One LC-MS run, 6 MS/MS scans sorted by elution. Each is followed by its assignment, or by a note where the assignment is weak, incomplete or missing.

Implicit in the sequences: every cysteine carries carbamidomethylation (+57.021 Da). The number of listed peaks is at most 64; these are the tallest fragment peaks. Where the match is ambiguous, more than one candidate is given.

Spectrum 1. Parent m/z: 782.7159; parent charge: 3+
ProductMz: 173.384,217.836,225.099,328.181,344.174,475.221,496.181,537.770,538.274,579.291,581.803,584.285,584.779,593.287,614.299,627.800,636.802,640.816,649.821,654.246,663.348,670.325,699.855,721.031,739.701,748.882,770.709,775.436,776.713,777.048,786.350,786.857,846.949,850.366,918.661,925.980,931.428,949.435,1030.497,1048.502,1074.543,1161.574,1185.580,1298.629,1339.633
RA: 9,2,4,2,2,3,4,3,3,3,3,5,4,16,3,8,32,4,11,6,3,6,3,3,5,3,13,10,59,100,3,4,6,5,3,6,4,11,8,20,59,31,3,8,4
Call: EGGDHGTPVVVHSPSDLASESLR
Confidence: very likely, 90%
Modifications: none
Residues the ladder does not order: G2-H5, G6-T7, P8-V9, P14-D16, L17-R23
Ion assignments: 225.099 is internal HS; 475.221 is b10 2+; 496.181 is b5; 537.770 is y10 2+; 538.274 is y10 2+ M+1; 584.285 is b12-H2O 2+; 593.287 is b12 2+; 627.800 is b13-H2O 2+; 636.802 is b13 2+; 640.816 is y12-H2O 2+; 649.821 is y12 2+; 654.246 is b7; 739.701 is y22 3+; 748.882 is y14 2+; 775.436 is y7; 776.713 is prec-H2O 3+; 777.048 is prec-NH3 3+; 786.350 is b16 2+; 786.857 is b16 2+ M+1; 846.949 is y16 2+; 850.366 is b9; 925.980 is y18 2+; 931.428 is b10-H2O; 949.435 is b10; 1030.497 is b11-H2O; 1048.502 is b11; 1074.543 is y10; 1161.574 is y11; 1185.580 is b12; 1298.629 is y12

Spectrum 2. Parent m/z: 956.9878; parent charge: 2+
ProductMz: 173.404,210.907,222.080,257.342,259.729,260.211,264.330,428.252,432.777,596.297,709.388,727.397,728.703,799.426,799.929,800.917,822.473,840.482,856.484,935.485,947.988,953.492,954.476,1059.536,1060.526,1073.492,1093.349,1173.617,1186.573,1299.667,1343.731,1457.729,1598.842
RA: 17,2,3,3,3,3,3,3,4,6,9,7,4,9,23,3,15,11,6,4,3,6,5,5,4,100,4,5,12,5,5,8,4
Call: LGDGLGTLIPPQMESDAAK
Confidence: toss-up, 60%
Ion assignments: 596.297 is b7-H2O; 709.388 is b8-H2O; 727.397 is b8; 822.473 is b9-H2O; 840.482 is b9; 947.988 is prec-H2O 2+; 1073.492 is y10; 1186.573 is y11; 1299.667 is y12; 1457.729 is y14

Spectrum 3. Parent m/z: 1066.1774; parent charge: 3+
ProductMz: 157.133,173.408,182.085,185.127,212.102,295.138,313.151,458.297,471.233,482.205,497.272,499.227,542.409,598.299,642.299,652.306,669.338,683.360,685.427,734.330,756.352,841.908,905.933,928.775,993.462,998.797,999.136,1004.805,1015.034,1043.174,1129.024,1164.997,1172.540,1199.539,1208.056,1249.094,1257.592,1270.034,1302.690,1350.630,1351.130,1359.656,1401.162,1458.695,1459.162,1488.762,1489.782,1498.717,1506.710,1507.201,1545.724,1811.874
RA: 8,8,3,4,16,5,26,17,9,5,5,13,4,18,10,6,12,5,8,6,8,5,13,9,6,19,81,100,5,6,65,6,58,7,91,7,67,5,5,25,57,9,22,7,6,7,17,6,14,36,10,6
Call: AIPNTWVASPSFDGAHWDETEEAGGLPTIK
Confidence: very likely, 90%
Modifications: none
Residues the ladder does not order: A1-I2, P3-N4, P10-D13, G14-A15, D18-A23, G24-L26, P27-K30
Ion assignments: 157.133 is a2; 185.127 is b2; 212.102 is internal PN; 295.138 is internal PNT-H2O; 313.151 is internal PNT; 458.297 is y4; 497.272 is b5; 499.227 is internal PNTW; 598.299 is internal PNTWV; 669.338 is internal PNTWVA; 683.360 is b6; 685.427 is y7; 841.908 is y15 2+; 905.933 is y17 2+; 1004.805 is y28 3+; 1129.024 is y21 2+; 1172.540 is y22 2+; 1199.539 is y23-NH3 2+; 1208.056 is y23 2+; 1249.094 is y24-NH3 2+; 1257.592 is y24 2+; 1350.630 is y25 2+; 1351.130 is y25 2+ M+1; 1359.656 is y13; 1401.162 is y26 2+; 1506.710 is y28 2+; 1507.201 is y28 2+ M+1; 1545.724 is y14

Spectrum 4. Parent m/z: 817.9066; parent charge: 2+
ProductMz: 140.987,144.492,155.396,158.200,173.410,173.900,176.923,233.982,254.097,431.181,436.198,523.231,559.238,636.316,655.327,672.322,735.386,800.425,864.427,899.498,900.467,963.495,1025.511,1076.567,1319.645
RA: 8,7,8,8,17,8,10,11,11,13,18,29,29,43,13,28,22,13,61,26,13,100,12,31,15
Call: SDLDQIVEVLSNM[Oxidation]R
Confidence: near certain, 99%
Modifications: oxidation on M13
Residues the ladder does not order: S1-D4, N12-R14
Ion assignments: 431.181 is b4; 436.198 is y3; 523.231 is y4; 559.238 is b5; 636.316 is y5; 672.322 is b6; 735.386 is y6; 800.425 is y7-CH4SO; 864.427 is y7; 899.498 is y8-CH4SO; 963.495 is y8

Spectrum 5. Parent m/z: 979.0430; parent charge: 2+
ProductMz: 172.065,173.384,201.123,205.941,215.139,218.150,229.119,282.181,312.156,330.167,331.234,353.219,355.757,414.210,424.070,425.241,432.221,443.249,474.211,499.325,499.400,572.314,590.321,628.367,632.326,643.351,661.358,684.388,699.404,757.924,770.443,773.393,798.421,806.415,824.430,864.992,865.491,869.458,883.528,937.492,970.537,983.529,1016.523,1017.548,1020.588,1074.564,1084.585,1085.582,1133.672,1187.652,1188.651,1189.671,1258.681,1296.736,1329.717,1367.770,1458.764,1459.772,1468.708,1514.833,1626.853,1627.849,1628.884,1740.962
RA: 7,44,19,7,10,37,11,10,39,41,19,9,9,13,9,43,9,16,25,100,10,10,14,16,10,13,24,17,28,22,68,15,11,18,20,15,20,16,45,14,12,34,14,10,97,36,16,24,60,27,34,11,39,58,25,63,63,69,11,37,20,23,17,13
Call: DLTLFAYLHLAAEPALAK
Confidence: near certain, 99%
Modifications: none
Residues the ladder does not order: D1-L2, P14-A15, A17-K18
Ion assignments: 201.123 is a2; 215.139 is internal LT; 218.150 is y2; 229.119 is b2; 282.181 is internal PAL; 312.156 is b3-H2O; 330.167 is b3; 331.234 is y3; 353.219 is internal PALA; 425.241 is b4-H2O; 443.249 is b4; 499.325 is y5; 572.314 is b5-H2O; 590.321 is b5; 628.367 is y6; 643.351 is b6-H2O; 661.358 is b6; 684.388 is y13 2+; 699.404 is y7; 757.924 is y14 2+; 770.443 is y8; 806.415 is b7-H2O; 864.992 is y16 2+; 865.491 is y16 2+ M+1; 883.528 is y9; 970.537 is prec-NH3 2+; 1020.588 is y10; 1074.564 is b9; 1133.672 is y11; 1187.652 is b10; 1188.651 is b10 M+1; 1258.681 is b11; 1296.736 is y12; 1329.717 is b12; 1367.770 is y13; 1458.764 is b13; 1459.772 is b13 M+1; 1514.833 is y14; 1626.853 is b15; 1627.849 is b15 M+1

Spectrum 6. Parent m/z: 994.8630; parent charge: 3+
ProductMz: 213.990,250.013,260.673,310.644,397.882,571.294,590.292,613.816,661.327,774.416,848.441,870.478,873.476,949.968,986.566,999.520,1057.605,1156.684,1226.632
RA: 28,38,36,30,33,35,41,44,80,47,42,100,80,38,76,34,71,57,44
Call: ERTDVVAVPAMGVVAEAMVALVLANEATR
Confidence: very likely, 90%
Modifications: none
Residues the ladder does not order: E1-V8, P9-G12, V13-A17, N25-R29
Ion assignments: 590.292 is y5; 613.816 is b12 2+; 661.327 is y6; 774.416 is y7; 848.441 is b17 2+; 870.478 is b8; 873.476 is y8; 986.566 is y9; 999.520 is y20-H2O 2+; 1057.605 is y10; 1156.684 is y11; 1226.632 is b12

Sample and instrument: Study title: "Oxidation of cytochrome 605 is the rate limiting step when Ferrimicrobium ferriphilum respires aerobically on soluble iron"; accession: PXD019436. The sample was sourced from Ferrimicrobium acidiphilum DSM 19497. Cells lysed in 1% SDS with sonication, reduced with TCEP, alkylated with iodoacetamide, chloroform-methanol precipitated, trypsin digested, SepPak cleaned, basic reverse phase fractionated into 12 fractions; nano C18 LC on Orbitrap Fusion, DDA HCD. The sample: strain: DSM 19497; material: cells. Digestion protease: trypsin. Which instrument and fragmentation? Orbitrap Fusion and HCD.